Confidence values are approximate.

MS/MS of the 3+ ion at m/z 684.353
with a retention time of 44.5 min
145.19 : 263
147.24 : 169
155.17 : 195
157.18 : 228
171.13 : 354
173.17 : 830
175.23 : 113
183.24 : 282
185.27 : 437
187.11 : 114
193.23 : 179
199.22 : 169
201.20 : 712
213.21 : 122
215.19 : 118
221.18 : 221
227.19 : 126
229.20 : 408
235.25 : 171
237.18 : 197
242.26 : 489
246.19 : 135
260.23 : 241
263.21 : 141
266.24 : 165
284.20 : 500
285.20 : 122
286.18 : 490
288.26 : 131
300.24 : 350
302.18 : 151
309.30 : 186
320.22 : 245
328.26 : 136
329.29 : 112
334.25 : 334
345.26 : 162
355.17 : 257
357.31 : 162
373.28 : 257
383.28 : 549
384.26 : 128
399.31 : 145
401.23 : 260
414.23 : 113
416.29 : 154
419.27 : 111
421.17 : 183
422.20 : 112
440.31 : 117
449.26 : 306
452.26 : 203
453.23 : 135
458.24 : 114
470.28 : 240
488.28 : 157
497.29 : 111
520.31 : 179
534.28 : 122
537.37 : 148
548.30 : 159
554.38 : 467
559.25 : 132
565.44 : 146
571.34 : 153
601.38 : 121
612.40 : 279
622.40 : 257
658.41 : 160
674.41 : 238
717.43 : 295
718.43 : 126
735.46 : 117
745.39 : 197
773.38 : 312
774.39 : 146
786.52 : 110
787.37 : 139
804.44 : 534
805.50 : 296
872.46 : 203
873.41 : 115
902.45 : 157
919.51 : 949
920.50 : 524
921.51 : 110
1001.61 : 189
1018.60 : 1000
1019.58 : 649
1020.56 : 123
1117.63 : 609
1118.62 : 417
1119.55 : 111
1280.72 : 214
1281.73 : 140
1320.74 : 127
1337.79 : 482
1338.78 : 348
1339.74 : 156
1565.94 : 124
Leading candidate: ISTAIDLGYVVDSYGNHVK - confident
Chemical formula: C92H143N23O30 | Calculated mass: 2050.0371 Da | Explained intensity: 48% | Cleavages seen: 17 of 18 | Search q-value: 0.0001 | Protein match: Hexamerin 70b (Hex70b, Q6J4Q1) | Precursor neutral mass: 2050.037 Da | Order not shown by the fragments: I1-S2
Ions assigned: y1 at 147.24, a2 at 173.17, b2 at 201.20, y2-NH3 at 229.20, y2 at 246.19, b3-H2O at 284.20, b3 at 302.18, a4 at 345.26, b4 at 373.28, y3 at 383.28, y3 iso1 at 384.26, y4 at 497.29, y5-NH3 at 537.37, y5 at 554.38, y10(2+) at 559.25, b6 at 601.38, y6 at 717.43, y6 iso1 at 718.43, y7 at 804.44, y7 iso1 at 805.50, y8-NH3 at 902.45, y8 at 919.51, y8 iso1 at 920.50, y9 at 1018.60, y9 iso1 at 1019.58, y10 at 1117.63, y10 iso1 at 1118.62, y11 at 1280.72, y11 iso1 at 1281.73, y12 at 1337.79, y12 iso1 at 1338.78, y14 at 1565.94

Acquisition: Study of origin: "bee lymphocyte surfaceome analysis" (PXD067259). Taxonomy: Apis mellifera. Sample conditions: material: hemocytes; extract: cell-surface tryptic shaving peptides. Enzyme: trypsin. Peptides were fragmented with HCD and the spectra were recorded on Orbitrap Exploris 240. The fragment scans are low resolution (about ±0.5 m/z).